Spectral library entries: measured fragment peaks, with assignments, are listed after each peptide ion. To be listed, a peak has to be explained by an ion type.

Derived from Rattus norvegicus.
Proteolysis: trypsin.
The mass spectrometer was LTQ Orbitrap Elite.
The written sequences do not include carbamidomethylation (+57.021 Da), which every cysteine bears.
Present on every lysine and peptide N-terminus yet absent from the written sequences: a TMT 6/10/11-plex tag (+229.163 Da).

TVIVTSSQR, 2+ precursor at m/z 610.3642
mz 101.071; abundance 1305; assignment Q immonium
mz 112.088; abundance 1170; assignment R-17 immonium
mz 331.213; abundance 6281; assignment b1
mz 373.178; abundance 1383; assignment y3-17
mz 402.292; abundance 2113; assignment a2
mz 430.286; abundance 8273; assignment b2
mz 543.370; abundance 10000; assignment b3
mz 561.260; abundance 1515; assignment y5-17
mz 578.290; abundance 2872; assignment y5
mz 601.359; abundance 3402; assignment precursor-18^2+
mz 642.439; abundance 7011; assignment b4
mz 677.357; abundance 4367; assignment y6
mz 725.478; abundance 1492; assignment b5-18
mz 743.485; abundance 3781; assignment b5
mz 790.442; abundance 4923; assignment y7
mz 812.515; abundance 1158; assignment b6-18
mz 830.527; abundance 1419; assignment b6
mz 889.508; abundance 5931; assignment y8
mz 899.550; abundance 1215; assignment b7-18
Est. probability: 99%

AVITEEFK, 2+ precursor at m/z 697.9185
mz 120.081; abundance 912; assignment F immonium
mz 230.170; abundance 10000; assignment intact tag
mz 273.213; abundance 3359; assignment a1
mz 301.207; abundance 5557; assignment b1
mz 372.281; abundance 776; assignment a2
mz 376.276; abundance 2330; assignment y1
mz 400.276; abundance 2300; assignment b2
mz 513.361; abundance 1080; assignment b3
mz 523.344; abundance 1262; assignment y2
mz 614.408; abundance 473; assignment b4
mz 652.386; abundance 652; assignment y3
mz 743.452; abundance 865; assignment b5
mz 781.429; abundance 813; assignment y4
mz 872.492; abundance 983; assignment b6
mz 882.478; abundance 1064; assignment y5
mz 995.560; abundance 973; assignment y6
Est. probability: 99%

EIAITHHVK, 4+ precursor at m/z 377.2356
mz 110.071; abundance 5298; assignment H immonium
mz 230.170; abundance 6644; assignment intact tag
mz 306.705; abundance 3818; assignment y3^2+
mz 331.218; abundance 2517; assignment a1
mz 359.213; abundance 10000; assignment b1
mz 359.248; abundance 2864; assignment y1-17
mz 375.235; abundance 2324; assignment y4^2+
mz 425.759; abundance 1326; assignment y5^2+
mz 472.297; abundance 6409; assignment b2
mz 475.344; abundance 5587; assignment y2
mz 517.820; abundance 825; assignment y7^2+
mz 543.334; abundance 3970; assignment b3
mz 612.403; abundance 5298; assignment y3
Est. probability: 99%

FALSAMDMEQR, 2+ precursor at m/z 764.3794
mz 102.055; abundance 1181; assignment E immonium
mz 104.052; abundance 1078; assignment M immonium
mz 120.080; abundance 468; assignment F immonium
mz 158.092; abundance 1112; assignment y1-17
mz 175.119; abundance 4143; assignment y1
mz 230.170; abundance 10000; assignment intact tag
mz 247.075; abundance 696; assignment internal-MD
mz 286.151; abundance 1340; assignment y2-17
mz 303.178; abundance 3618; assignment y2
mz 349.244; abundance 1996; assignment a1
mz 377.238; abundance 2732; assignment b1
mz 448.275; abundance 2805; assignment b2
mz 561.364; abundance 1653; assignment b3
mz 563.260; abundance 6279; assignment y4
mz 648.396; abundance 1448; assignment b4
mz 719.438; abundance 1137; assignment b5
mz 965.497; abundance 3794; assignment b7
mz 967.410; abundance 1332; assignment y8
mz 1080.497; abundance 969; assignment y9
mz 1151.540; abundance 1527; assignment y10
Est. probability: 99%